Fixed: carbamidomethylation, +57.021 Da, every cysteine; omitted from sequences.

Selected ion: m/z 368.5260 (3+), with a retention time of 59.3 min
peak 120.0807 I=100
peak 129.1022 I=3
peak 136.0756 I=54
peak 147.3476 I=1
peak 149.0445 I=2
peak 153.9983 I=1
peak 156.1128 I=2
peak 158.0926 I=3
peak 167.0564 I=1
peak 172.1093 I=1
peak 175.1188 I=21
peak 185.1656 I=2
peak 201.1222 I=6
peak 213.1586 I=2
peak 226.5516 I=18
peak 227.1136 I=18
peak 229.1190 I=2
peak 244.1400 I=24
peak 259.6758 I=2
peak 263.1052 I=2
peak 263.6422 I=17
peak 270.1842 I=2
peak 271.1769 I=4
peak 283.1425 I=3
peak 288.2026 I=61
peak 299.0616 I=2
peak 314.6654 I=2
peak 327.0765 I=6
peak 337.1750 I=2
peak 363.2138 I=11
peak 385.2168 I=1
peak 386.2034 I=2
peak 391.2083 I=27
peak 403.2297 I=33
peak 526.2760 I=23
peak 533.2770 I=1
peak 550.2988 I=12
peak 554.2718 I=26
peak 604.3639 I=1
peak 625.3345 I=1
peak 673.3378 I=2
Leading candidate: SRFYFDLR
ID confidence: almost certain, 99%
Formula: C52H74N14O13
Monoisotopic mass: 1102.5560 Da
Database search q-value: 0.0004
Taxon: Fervidobacterium changbaicum
Neutral mass: 1102.556 Da
Termini: one end was not made by the enzyme
Residues the ladder does not order: S1-R2
Assigned peaks: 120.0807 imm. F | 288.2026 y2 | 136.0756 imm. Y | 403.2297 y3 | 391.2083 b3 | 554.2718 b4 | 244.1400 b2 | 526.2760 a4 | 175.1188 y1 | 227.1136 b2-NH3 | 550.2988 y4 | 363.2138 a3 | 201.1222 int. DL-CO | 271.1769 y2-NH3 | 158.0926 y1-NH3 | 229.1190 int. DL | 386.2034 y3-NH3 | 385.2168 y3-H2O | 533.2770 y4-NH3

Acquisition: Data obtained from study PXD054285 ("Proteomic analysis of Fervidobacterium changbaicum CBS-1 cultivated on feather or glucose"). Species of origin: Fervidobacterium changbaicum. Recorded for this sample: strain: CBS-1; genome: CP026721. For digestion, trypsin was used. Spectrometer: Orbitrap Exploris 480.